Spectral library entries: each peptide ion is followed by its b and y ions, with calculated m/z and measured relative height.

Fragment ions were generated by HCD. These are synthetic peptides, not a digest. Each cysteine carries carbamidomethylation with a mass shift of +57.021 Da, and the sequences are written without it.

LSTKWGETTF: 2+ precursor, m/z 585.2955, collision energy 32
166.09 | 100 (y1)
201.12 | 22 (b2)
267.13 | 43 (y2)
368.18 | 4 (y3)
430.27 | 5 (b4)
502.76 | 2 (b9^2+)
616.35 | 11 (b5)
673.37 | 4 (b6)
740.33 | 9 (y6)
802.41 | 13 (b7)
868.42 | 12 (y7)
903.46 | 13 (b8)
969.47 | 22 (y8)
1004.50 | 8 (b9)
1056.50 | 24 (y9)

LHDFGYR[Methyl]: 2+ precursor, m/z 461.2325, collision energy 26
189.13 | 3 (y1)
251.15 | 40 (b2)
366.18 | 7 (b3)
404.69 | 100 (y6^2+)
409.22 | 5 (y3)
556.29 | 23 (y4)
671.31 | 77 (y5)
808.37 | 5 (y6)

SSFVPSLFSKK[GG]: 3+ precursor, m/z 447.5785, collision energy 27
175.07 | 17 (b2)
261.16 | 8 (y1)
312.18 | 3 (y4^2+)
322.14 | 22 (b3)
368.72 | 1 (y5^2+)
389.25 | 6 (y2)
421.21 | 13 (b4)
460.76 | 100 (y7^2+)
476.28 | 22 (y3)
510.30 | 10 (y8^2+)
518.26 | 1 (b5)
605.29 | 3 (b6)
623.35 | 39 (y4)
718.38 | 1 (b7)
736.44 | 17 (y5)
823.47 | 28 (y6)
920.52 | 24 (y7)

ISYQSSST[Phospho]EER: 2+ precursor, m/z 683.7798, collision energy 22
175.12 | 6 (y1)
201.12 | 19 (b2)
304.16 | 9 (y2)
364.19 | 8 (b3)
433.20 | 6 (y3)
492.25 | 30 (b4)
502.19 | 15 (y8^2+)
579.28 | 10 (b5)
583.72 | 100 (y9^2+)
627.24 | 24 (y10^2+)
701.25 | 8 (y5)
788.28 | 35 (y6)
875.31 | 94 (y7)
1003.37 | 18 (y8)
1166.44 | 26 (y9)
1253.47 | 28 (y10)

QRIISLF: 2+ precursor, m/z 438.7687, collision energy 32
166.09 | 100 (y1)
279.17 | 7 (y2)
285.17 | 13 (b2)
299.69 | 4 (b5^2+)
398.25 | 10 (b3)
511.34 | 18 (b4)
598.37 | 98 (b5)
711.45 | 46 (b6)

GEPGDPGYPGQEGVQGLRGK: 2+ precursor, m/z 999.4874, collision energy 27
530.34 | 2 (y5)
613.34 | 2 (y12^2+)
771.90 | 100 (y15^2+)
773.31 | 14 (b8)
814.49 | 2 (y8)
906.46 | 60 (y18^2+)
1225.66 | 24 (y12)
1542.80 | 6 (y15)

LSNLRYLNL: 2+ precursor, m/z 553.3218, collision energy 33
132.10 | 22 (y1)
201.12 | 36 (b2)
246.14 | 30 (y2)
292.68 | 2 (b5^2+)
315.17 | 11 (b3)
359.23 | 1 (y3)
374.21 | 3 (b6^2+)
428.25 | 2 (b4)
430.75 | 1 (b7^2+)
487.77 | 2 (b8^2+)
522.29 | 4 (y4)
584.35 | 30 (b5)
678.39 | 32 (y5)
747.41 | 41 (b6)
791.48 | 26 (y6)
860.50 | 56 (b7)
905.52 | 88 (y7)
974.54 | 48 (b8)
992.55 | 100 (y8)

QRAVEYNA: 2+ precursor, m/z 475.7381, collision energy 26
204.10 | 24 (y2)
285.17 | 5 (b2)
292.66 | 4 (b5^2+)
367.16 | 4 (y3)
374.19 | 9 (b6^2+)
431.21 | 11 (b7^2+)
455.27 | 29 (b4)
584.32 | 100 (b5)
747.38 | 78 (b6)
861.42 | 9 (b7)

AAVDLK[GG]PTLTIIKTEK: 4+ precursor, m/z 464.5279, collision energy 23
143.08 | 10 (b2)
147.11 | 1 (y1)
242.15 | 3 (b3)
356.70 | 8 (b6^2+)
357.18 | 2 (b4)
381.90 | 15 (y10^3+)
416.76 | 1 (y7^2+)
462.62 | 4 (y11^3+)
470.26 | 6 (b5)
473.30 | 2 (y8^2+)
500.31 | 6 (y12^3+)
505.30 | 2 (y4)
523.83 | 3 (y9^2+)
538.65 | 8 (y13^3+)
570.33 | 6 (b15^3+)
571.68 | 30 (y14^3+)
572.35 | 100 (y10^2+)
595.36 | 7 (y15^3+)
618.38 | 4 (y5)
693.42 | 3 (y11^2+)
712.40 | 4 (b6)
731.47 | 2 (y6)
749.96 | 2 (y12^2+)
807.48 | 3 (y13^2+)
832.51 | 3 (y7)
945.60 | 2 (y8)